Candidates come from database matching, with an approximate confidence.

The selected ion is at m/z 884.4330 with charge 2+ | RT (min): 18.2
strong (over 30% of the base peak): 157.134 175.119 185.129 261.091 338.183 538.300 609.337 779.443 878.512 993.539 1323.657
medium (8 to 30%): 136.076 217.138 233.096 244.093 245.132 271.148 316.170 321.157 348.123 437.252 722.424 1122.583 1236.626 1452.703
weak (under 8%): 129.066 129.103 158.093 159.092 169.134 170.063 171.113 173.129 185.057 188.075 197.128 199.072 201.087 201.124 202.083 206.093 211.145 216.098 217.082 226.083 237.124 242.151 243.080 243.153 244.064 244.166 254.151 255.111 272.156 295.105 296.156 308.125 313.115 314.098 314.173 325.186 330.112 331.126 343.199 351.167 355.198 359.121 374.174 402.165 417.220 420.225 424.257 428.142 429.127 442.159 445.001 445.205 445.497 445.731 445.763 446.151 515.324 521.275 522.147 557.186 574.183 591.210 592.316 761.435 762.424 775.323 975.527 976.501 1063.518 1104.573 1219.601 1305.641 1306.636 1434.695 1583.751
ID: ALMESNEDVGLATVYR
Confidence: very high
Mods: none; Error: +0.3 ppm; Matched intensity: 82%; Backbone bonds with an ion: 14 of 15; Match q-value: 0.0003
What each peak is: 136.076 -> imm Y, 157.134 -> a2, 158.093 -> y1-17, 171.113 -> internal GL, 173.129 -> internal TV-28, 175.119 -> y1, 185.129 -> b2, 199.072 -> internal ES-18, 201.124 -> internal TV, 202.083 -> internal SN, 216.098 -> internal NE-28, 217.082 -> internal ES, 217.138 -> internal LM-28, 226.083 -> internal NE-18, 233.096 -> internal ME-28, 242.151 -> internal GLA, 243.080 -> internal ME-18, 244.093 -> internal NE, 245.132 -> internal LM, 261.091 -> internal ME, 313.115 -> internal ESN-18, 316.170 -> b3, 321.157 -> y2-17, 330.112 -> internal MES-18, 331.126 -> internal ESN, 338.183 -> y2, 343.199 -> internal GLAT, 348.123 -> internal MES, 359.121 -> internal NED, 374.174 -> internal LME, 420.225 -> y3-17, 437.252 -> y3, 446.151 -> internal SNED, 521.275 -> y4-17, 538.300 -> y4, 592.316 -> y5-17, 609.337 -> y5, 722.424 -> y6, 761.435 -> y7-18, 779.443 -> y7, 878.512 -> y8, 975.527 -> y9-18, 993.539 -> y9, 1104.573 -> y10-18, 1122.583 -> y10, 1219.601 -> y11-17, 1236.626 -> y11, 1305.641 -> y12-18, 1306.636 -> y12-17, 1323.657 -> y12, 1434.695 -> y13-18, 1452.703 -> y13, 1583.751 -> y14

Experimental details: Protein digestion was performed with trypsin. These are HCD spectra acquired on Q Exactive.